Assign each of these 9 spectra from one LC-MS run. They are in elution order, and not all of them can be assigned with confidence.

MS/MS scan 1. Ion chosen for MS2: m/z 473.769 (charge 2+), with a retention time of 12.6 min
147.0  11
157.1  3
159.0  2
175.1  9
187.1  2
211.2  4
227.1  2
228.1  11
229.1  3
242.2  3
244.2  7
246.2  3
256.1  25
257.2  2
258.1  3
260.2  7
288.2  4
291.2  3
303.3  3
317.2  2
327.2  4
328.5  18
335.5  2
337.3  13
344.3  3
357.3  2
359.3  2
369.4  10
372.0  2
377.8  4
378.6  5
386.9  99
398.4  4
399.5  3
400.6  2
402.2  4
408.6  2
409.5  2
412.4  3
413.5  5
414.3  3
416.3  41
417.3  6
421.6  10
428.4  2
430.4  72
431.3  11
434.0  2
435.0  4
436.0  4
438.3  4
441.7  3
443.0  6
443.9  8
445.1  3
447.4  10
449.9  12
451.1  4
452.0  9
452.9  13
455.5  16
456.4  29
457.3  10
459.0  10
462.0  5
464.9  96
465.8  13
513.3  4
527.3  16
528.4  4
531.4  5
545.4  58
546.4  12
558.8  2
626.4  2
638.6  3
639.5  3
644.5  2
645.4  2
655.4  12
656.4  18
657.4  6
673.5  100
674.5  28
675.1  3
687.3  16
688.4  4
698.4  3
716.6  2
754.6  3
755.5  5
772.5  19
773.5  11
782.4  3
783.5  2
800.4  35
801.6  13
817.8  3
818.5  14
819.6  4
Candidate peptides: {"SSVQERLK": "98%"}
Chemical formula: C39H71N13O14
Intensity explained: 67%
Cleavages seen: 7 of 7
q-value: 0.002
Ions assigned: 260.2 (y2); 416.3 (y3); 545.4 (y4); 673.5 (y5); 337.3 (y5^2); 772.5 (y6); 386.9 (y6^2); 430.4 (y7^2); 175.1 (b2); 402.2 (b4); 531.4 (b5); 687.3 (b6); 800.4 (b7); 242.2 (y2-H2O); 527.3 (y4-H2O); 655.4 (y5-H2O); 656.4 (y5-NH3); 157.1 (b2-H2O); 256.1 (b3-H2O); 782.4 (b7-H2O); 246.2 (a3); 147.0 (a2 or y1); 464.9 (precursor-H2O^2); 417.3 (y3 M+1); 546.4 (y4 M+1); 657.4 (y5-NH3 M+1); 674.5 (y5 M+1); 688.4 (b6 M+1); 773.5 (y6 M+1); 801.6 (b7 M+1)

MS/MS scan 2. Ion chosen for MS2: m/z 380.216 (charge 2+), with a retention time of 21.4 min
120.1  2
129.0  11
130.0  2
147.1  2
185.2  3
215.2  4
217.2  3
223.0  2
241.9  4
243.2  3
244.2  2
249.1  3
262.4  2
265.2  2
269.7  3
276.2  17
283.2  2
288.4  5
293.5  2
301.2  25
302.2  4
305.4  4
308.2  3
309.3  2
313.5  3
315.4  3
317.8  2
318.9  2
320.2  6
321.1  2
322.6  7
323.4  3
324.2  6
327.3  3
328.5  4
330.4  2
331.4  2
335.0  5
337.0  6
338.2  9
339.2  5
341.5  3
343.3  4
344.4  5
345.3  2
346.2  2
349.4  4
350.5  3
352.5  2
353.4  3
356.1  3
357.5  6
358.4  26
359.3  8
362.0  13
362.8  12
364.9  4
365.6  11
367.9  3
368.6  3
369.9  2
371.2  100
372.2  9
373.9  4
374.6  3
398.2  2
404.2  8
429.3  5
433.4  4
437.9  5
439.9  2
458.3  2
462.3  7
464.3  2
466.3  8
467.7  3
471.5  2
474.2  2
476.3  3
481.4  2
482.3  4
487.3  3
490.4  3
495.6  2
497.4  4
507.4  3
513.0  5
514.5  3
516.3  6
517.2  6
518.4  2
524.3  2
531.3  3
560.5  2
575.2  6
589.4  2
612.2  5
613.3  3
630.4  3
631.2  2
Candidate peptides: unidentified

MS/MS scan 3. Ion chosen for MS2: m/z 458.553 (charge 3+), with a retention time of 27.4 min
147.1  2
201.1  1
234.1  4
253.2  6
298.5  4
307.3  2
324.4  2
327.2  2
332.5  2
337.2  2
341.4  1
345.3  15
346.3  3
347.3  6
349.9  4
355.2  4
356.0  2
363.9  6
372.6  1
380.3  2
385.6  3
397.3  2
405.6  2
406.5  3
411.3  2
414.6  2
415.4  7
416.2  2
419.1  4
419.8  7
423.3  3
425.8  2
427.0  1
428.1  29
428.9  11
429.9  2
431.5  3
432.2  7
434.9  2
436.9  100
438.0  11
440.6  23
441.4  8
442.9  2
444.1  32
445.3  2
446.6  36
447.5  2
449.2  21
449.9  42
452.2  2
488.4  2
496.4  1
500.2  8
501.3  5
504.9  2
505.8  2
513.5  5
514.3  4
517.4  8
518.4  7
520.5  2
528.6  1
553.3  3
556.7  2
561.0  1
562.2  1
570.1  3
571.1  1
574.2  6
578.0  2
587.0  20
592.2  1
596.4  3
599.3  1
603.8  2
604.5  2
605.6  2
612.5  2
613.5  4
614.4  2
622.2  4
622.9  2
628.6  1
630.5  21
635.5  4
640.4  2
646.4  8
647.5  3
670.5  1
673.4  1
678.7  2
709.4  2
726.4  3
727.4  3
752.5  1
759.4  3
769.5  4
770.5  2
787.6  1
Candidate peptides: unknown

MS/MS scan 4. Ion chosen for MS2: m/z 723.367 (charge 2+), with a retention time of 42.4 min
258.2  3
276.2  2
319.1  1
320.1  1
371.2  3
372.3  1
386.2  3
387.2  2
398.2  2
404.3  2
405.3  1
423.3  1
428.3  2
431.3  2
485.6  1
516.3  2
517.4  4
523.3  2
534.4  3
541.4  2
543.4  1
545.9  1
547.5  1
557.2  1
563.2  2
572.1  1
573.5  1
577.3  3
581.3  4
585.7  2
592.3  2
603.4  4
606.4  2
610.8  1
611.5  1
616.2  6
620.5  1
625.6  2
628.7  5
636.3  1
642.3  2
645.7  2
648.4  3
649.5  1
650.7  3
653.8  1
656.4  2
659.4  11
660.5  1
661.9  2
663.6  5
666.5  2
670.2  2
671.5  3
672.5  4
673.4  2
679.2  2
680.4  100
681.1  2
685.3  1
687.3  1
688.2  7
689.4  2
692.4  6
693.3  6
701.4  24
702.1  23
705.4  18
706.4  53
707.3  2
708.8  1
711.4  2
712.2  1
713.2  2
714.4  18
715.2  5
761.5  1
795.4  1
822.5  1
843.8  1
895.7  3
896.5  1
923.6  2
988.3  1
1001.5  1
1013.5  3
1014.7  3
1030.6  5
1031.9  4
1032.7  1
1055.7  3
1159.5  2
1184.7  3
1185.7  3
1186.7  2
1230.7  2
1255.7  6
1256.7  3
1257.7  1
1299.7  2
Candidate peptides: not identified

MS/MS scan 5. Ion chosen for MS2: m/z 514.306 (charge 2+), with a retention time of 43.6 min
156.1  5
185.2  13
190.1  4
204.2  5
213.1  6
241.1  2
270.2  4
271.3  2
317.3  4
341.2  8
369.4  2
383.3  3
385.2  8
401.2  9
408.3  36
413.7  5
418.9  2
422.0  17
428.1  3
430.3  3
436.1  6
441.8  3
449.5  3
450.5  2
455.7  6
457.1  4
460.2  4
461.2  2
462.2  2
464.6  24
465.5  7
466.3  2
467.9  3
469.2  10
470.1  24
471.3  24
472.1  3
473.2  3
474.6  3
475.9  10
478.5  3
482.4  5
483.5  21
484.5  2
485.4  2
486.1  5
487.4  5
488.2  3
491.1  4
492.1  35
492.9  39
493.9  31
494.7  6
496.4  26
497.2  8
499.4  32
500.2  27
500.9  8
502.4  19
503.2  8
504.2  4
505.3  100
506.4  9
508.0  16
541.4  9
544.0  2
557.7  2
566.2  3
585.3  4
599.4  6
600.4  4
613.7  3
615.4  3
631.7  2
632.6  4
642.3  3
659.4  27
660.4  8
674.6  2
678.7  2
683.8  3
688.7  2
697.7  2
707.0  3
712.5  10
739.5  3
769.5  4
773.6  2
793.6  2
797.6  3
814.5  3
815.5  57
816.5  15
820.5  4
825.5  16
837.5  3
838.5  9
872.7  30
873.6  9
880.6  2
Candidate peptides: {"VIGVFRTVH": "70%"}
Ions assigned: 156.1 (y1); 659.4 (y5); 815.5 (y7); 408.3 (y7^2); 213.1 (b2); 270.2 (b3); 369.4 (b4); 773.6 (b7); 872.7 (b8); 185.2 (a2); 505.3 (precursor-H2O^2); 660.4 (y5 M+1); 816.5 (y7 M+1); 873.6 (b8 M+1)

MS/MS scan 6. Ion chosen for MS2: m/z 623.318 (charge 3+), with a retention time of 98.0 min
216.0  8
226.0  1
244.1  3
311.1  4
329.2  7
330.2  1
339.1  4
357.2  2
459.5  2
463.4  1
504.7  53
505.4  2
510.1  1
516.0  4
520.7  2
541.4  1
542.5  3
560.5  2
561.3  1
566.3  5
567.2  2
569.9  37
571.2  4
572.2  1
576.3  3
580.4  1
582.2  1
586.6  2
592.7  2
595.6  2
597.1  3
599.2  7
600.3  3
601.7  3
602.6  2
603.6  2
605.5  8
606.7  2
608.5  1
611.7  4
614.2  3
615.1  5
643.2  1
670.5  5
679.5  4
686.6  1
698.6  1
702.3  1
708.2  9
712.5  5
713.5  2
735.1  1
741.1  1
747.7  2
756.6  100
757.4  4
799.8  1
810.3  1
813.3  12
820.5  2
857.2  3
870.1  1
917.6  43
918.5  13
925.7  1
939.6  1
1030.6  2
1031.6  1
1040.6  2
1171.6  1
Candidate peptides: {"ENLPYLGRDMINGTFK": "99%"}
Chemical formula: C83H130N22O25S
Intensity explained: 60%
Cleavages seen: 6 of 15
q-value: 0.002
Ions assigned: 566.3 (y5); 679.5 (y6); 569.9 (y10^2); 708.2 (y12^2); 756.6 (y13^2); 504.7 (y13^3); 813.3 (y14^2); 542.5 (y14^3); 244.1 (b2); 357.2 (b3); 339.1 (b3-H2O); 712.5 (b6-H2O); 1040.6 (b9-H2O); 216.0 (a2); 329.2 (a3); 567.2 (y5 M+1); 713.5 (b6-H2O M+1)

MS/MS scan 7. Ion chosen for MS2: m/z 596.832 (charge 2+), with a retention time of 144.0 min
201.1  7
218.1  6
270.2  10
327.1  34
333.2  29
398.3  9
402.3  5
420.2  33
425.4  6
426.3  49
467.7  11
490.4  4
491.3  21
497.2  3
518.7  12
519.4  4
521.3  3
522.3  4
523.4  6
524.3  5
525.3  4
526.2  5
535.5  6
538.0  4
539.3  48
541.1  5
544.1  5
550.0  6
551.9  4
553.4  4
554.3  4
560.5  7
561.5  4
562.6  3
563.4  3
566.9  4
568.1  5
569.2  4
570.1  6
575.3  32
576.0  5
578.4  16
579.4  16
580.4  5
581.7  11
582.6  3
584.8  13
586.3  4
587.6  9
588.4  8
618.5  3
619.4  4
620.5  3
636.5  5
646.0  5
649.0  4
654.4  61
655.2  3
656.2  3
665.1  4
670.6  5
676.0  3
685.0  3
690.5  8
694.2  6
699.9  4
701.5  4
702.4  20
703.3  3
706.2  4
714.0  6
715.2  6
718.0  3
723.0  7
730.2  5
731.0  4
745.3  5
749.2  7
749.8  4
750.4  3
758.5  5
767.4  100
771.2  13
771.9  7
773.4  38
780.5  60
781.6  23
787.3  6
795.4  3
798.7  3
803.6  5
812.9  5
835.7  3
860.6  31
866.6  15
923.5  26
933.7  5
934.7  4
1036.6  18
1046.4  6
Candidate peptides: none found

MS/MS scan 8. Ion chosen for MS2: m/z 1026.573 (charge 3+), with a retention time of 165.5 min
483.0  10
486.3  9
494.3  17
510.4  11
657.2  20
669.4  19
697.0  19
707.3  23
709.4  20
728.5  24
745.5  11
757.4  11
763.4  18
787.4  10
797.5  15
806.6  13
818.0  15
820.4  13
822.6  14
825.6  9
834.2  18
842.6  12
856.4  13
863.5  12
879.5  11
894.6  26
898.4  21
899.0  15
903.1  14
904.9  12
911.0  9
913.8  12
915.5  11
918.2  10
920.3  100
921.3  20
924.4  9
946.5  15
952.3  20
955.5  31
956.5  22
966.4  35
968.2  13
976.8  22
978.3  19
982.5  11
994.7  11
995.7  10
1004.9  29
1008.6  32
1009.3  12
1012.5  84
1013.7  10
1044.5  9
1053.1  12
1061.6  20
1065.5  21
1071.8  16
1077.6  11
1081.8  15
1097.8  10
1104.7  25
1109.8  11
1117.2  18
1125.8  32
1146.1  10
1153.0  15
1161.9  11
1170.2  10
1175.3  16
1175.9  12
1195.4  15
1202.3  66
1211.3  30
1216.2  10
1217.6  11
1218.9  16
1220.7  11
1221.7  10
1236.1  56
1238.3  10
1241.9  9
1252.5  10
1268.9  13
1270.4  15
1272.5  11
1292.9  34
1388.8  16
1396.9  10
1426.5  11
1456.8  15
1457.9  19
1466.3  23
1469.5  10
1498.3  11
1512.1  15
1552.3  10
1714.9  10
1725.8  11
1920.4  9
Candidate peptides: {"M(+15.99)VELAPYNKIPHLVSPVITDAKAATAALK": "60%"}
Ions assigned: 1456.8 (y15); 952.3 (y19^2); 1008.6 (y20^2); 1211.3 (y23^2); 657.2 (b6); 820.4 (b7); 1153.0 (b21^2); 1202.3 (y23-H2O^2); 1044.5 (b9-H2O); 486.3 (y5-NH3 or y15^3); 894.6 (b16-H2O^2 or y18-H2O^2); 1466.3 (b28^2 or y28^2)

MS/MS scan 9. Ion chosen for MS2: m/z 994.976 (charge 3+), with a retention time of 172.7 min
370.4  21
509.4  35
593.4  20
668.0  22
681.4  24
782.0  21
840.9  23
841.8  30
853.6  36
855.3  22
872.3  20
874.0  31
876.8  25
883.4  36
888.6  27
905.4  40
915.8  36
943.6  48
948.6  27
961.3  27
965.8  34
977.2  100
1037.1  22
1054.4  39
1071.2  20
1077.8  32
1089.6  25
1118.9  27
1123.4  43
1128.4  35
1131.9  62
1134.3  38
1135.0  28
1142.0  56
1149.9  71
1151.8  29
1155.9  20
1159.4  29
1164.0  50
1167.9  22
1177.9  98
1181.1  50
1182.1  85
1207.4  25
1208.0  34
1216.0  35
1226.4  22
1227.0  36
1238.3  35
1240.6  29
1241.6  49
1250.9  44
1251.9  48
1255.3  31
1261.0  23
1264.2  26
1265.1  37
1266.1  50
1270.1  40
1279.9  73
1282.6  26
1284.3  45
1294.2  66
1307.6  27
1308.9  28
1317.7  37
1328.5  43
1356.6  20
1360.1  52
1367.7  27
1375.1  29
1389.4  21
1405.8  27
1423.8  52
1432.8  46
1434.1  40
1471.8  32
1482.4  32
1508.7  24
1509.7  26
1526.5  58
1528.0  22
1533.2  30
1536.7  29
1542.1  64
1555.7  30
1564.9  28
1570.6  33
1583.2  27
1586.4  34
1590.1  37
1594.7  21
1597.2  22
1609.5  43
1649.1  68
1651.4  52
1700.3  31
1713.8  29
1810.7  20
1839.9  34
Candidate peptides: unknown

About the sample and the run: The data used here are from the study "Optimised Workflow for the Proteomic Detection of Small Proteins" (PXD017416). Species sampled: Bacillus subtilis subsp. subtilis str. 168. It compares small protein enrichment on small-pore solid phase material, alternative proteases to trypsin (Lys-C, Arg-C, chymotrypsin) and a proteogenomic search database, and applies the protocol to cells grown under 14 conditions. The sample: strain: 168 trp+; material: cells; extract: Lys-C digest; method: LTQ Orbitrap Elite, CID. Protein digestion was performed with trypsin. These are CID spectra. Fragment m/z values are accurate only to about 0.5.